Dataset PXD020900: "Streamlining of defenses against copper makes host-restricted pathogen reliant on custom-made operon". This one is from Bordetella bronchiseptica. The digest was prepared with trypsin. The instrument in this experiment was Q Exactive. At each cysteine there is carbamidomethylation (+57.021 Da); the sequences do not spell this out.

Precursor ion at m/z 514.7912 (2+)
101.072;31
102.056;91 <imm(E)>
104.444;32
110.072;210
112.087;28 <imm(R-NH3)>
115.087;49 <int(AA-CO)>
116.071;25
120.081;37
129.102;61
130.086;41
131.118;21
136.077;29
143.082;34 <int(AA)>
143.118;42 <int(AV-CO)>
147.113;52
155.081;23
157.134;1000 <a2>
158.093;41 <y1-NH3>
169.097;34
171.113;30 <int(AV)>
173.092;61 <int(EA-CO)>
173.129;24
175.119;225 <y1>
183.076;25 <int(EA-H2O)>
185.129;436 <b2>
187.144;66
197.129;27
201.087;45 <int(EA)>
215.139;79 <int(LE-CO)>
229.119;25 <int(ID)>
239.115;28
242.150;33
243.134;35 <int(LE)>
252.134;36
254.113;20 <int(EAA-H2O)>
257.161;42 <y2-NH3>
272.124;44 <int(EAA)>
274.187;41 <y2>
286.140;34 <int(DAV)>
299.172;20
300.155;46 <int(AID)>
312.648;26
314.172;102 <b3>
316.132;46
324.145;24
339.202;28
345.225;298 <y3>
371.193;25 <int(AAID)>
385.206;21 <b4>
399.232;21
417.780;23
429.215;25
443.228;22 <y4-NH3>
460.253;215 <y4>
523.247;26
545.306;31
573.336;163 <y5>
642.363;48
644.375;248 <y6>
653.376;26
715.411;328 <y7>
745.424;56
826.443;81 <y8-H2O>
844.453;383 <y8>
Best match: ALEAAIDAVR, almost certain
Elemental formula: C44H77N13O15
Calculated monoisotopic mass: 1027.5662 Da
Backbone bonds with an ion: 8 of 9
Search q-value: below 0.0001
Stretches of unproven order: A1-L2